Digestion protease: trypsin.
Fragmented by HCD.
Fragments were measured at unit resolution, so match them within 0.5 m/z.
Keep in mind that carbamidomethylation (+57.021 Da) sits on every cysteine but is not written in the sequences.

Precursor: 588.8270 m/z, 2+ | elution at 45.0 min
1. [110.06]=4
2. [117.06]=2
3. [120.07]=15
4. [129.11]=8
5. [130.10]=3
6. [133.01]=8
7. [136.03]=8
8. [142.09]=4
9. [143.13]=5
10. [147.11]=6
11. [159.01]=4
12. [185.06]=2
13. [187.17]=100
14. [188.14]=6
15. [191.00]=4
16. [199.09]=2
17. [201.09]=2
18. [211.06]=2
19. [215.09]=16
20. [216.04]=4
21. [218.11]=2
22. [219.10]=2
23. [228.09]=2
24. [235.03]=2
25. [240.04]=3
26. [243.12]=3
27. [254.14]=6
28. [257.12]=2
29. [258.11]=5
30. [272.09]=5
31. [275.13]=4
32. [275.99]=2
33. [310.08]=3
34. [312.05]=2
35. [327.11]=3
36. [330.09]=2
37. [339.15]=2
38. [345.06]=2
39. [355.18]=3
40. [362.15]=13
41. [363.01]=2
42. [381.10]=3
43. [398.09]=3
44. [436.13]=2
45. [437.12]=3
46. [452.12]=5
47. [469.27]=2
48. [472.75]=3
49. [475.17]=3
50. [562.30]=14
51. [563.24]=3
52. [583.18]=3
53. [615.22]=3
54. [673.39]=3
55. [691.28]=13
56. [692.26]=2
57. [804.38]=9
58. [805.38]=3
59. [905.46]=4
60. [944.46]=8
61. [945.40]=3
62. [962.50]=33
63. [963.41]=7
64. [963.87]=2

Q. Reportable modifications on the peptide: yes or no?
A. Modifications to report: none.

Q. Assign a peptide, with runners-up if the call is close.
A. TLGTLESLSQK
Match confidence: 99%

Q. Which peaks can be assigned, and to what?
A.
* 147.11 = y1 +K
* 275.13 = y2 +Q
* 362.15 = y3 +S
* 475.17 = y4 +L
* 562.30 = y5 +S
* 691.28 = y6 +E
* 804.38 = y7 +L
* 905.46 = y8 +T
* 962.50 = y9 +G
* 215.09 = b2 +TL
* 272.09 = b3 +G
* 615.22 = b6 +TLE
* 257.12 = y2-H2O
* 258.11 = y2-NH3
* 673.39 = y6-H2O
* 944.46 = y9-H2O
* 254.14 = b3-H2O
* 355.18 = b4-H2O
* 187.17 = a2
* 363.01 = y3 isotope
* 563.24 = y5 isotope
* 692.26 = y6 isotope
* 805.38 = y7 isotope
* 963.41 = y9 isotope